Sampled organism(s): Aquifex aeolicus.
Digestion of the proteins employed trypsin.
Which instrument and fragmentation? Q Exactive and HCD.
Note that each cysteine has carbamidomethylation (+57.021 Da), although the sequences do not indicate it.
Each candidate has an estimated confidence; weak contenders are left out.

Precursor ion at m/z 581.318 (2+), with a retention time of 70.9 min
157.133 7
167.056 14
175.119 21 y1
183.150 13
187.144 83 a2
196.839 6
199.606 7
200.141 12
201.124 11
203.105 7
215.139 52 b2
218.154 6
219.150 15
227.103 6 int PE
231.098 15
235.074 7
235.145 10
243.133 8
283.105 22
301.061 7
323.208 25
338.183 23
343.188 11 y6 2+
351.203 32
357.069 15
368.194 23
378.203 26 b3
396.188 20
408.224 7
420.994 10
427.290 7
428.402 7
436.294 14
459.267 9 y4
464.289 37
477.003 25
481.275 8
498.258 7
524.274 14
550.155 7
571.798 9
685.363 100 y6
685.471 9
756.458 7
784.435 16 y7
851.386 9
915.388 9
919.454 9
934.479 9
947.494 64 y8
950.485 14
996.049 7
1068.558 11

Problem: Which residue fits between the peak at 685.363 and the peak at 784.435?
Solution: For a gap of 99.072, the match is valine (V), with residue mass 99.068.

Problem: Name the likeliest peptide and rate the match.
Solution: {"TIYVPENVAR": "very high"}

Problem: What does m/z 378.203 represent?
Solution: Assignment for m/z 378.203: b3, i.e. the first 3 residues (TIY), charge 1+.

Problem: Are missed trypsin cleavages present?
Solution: No.

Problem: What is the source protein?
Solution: Flagellar M-ring protein (fliF, O67241), residues 83 to 92.

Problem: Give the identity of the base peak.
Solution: m/z 685.363 represents y6, namely the last 6 residues (PENVAR), charge 1+.